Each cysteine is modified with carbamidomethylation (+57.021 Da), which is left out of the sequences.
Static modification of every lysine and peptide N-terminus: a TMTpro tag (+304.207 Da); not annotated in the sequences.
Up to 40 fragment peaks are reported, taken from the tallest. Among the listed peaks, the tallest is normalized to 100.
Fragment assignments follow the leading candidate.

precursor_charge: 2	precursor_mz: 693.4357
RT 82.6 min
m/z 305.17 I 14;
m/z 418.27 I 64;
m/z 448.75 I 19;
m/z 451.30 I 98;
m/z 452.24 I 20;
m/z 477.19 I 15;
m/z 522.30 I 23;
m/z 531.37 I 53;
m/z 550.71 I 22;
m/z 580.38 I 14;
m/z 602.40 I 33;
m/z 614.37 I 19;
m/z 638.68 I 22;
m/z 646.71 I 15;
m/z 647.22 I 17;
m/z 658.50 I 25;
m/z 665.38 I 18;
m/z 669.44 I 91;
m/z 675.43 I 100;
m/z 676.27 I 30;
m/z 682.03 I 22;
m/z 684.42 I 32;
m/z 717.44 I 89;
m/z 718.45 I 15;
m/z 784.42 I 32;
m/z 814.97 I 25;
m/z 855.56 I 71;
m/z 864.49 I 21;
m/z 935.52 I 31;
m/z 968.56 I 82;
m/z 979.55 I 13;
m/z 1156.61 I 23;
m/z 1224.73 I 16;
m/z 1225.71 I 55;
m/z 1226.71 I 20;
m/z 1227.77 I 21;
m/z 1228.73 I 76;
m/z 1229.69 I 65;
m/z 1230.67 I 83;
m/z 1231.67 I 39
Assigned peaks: y1 at 451.30, y2 at 522.30, y3 at 669.44, y4 at 784.42, y5 at 855.56, y6 at 968.56, b1 at 418.27, b2 at 531.37, b3 at 602.40, b4 at 717.44, b5 at 864.49, b6 at 935.52, precursor-H2O^2 at 684.42, y1+i at 452.24, b4+i at 718.45
Candidate: LIADFAK (confidence 99%)
Monoisotopic mass: 1384.8575 Da
Precursor error: -0.5 ppm
Share of listed intensity explained: 49%
Cleavages seen: 6 of 6
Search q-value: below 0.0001
Protein match: Two-component system response regulator (KY5_2456, A0A291Q7S4)
Location: 138-144
Protein's organism: Streptomyces formicae
Order not fixed by the main ion series: none

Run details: The sample was obtained from Streptomyces formicae. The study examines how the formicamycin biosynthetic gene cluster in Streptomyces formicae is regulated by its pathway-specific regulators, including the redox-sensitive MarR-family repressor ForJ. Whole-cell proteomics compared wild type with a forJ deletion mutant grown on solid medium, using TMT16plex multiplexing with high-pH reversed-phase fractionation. Recorded for this sample: material: whole-cell biomass; medium: SFM agar; time: 5 days growth. Proteins were subjected to digestion with trypsin. Mass spectrometer: Orbitrap Eclipse. Fragmentation method: CID. Fragments were measured at unit resolution, so match them within 0.5 m/z.